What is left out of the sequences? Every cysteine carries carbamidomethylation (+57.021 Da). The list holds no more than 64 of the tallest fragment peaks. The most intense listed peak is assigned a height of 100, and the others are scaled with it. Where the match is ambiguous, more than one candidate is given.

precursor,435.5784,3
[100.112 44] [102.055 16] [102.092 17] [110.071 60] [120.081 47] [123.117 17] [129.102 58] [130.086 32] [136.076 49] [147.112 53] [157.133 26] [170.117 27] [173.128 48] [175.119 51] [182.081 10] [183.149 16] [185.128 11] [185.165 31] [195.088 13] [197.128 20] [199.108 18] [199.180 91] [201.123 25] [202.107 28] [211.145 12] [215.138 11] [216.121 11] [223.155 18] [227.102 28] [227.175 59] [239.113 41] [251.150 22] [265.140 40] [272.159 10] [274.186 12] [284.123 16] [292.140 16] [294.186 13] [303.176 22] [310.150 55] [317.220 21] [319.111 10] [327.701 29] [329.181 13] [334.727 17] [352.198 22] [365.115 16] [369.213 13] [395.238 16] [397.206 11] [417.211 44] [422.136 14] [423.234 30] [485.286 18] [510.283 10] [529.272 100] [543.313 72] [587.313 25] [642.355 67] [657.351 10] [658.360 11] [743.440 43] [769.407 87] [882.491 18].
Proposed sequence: IATHLPEPEGLK (99%)
Formula: C59H97N15O18
Calculated monoisotopic mass: 1303.7136 Da
Precursor error: -0.2 ppm
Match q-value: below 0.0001
From protein: Tenascin isoform X1 (tncb, A0AC58JH92)
Protein's organism: Danio rerio
Neutral mass: 1303.713 Da
Residues whose order the peaks leave open: I1-A2, P6-E7, P8-E9, G10-L11
Matched peaks:
- y1, 147.112
- y3, 317.220
- y5, 543.313
- y5^2+, 272.159
- y7, 769.407
- y8, 882.491
- y9^2+, 510.283
- b2, 185.128
- b4, 423.234
- y1-H2O, 129.102
- y1-NH3, 130.086
- y11-H2O^2+, 587.313
- a2, 157.133
- a4, 395.238
- internal PEG, 284.123
- internal ATH-H2O, 292.140
- internal ATH, 310.150
- internal THL, 352.198
- internal PEGL, 397.206
- immonium E, 102.055
- immonium H, 110.071

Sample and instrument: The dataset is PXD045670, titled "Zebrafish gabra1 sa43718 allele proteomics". Source organism: Danio rerio. Recorded for this sample: material: whole brain homogenate. Protein digestion was performed with trypsin. Mass spectrometer: Q Exactive.